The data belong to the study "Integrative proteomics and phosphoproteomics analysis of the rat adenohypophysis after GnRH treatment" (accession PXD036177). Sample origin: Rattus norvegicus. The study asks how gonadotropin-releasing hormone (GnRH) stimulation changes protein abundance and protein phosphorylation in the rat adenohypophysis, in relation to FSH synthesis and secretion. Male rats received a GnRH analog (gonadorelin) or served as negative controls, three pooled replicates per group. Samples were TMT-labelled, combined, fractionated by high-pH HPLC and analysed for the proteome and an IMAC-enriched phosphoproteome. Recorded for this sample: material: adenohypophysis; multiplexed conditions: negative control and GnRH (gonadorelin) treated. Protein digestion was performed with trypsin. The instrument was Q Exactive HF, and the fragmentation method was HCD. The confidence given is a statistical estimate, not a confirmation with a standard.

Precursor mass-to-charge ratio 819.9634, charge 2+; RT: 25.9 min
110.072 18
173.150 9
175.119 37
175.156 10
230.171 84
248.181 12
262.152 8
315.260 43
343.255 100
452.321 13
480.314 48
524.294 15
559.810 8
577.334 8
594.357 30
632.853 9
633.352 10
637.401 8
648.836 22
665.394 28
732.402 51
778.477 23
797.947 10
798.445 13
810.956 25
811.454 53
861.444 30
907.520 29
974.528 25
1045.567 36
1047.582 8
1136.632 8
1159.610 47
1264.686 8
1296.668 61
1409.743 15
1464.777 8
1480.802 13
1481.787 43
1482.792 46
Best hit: (tmt)-LHNAIEGTAQLSR (99%)
Modified residues: a TMT 6/10/11-plex tag on the N-terminus
Elemental formula: C67[13C]4H120N21[15N]O22
Calculated monoisotopic mass: 1637.9052 Da
Precursor error: +4.3 ppm
Matched intensity: 83%
Bonds covered: 10 of 12
Protein's organism: Rattus norvegicus
Interpreted peaks:
110.072 18 immonium H
173.150 9 ?
175.119 37 y1
175.156 10 ?
230.171 84 cleaved tag
248.181 12 ?
262.152 8 y2
315.260 43 a1
343.255 100 b1
452.321 13 a2
480.314 48 b2
524.294 15 b8-H2O²⁺
559.810 8 b9-H2O²⁺
577.334 8 b3-NH3
594.357 30 b3
632.853 9 b10²⁺
633.352 10 b10²⁺ 13C
637.401 8 a4
648.836 22 y12²⁺
665.394 28 b4
732.402 51 y7
778.477 23 b5
797.947 10 ?
798.445 13 ?
810.956 25 precursor-H2O²⁺
811.454 53 precursor-NH3²⁺
861.444 30 y8
907.520 29 b6
974.528 25 y9
1045.567 36 y10
1047.582 8 b8-H2O
1136.632 8 b9
1159.610 47 y11
1264.686 8 b10
1296.668 61 y12
1409.743 15 ?
1464.777 8 ?
1480.802 13 ?
1481.787 43 ?
1482.792 46 ?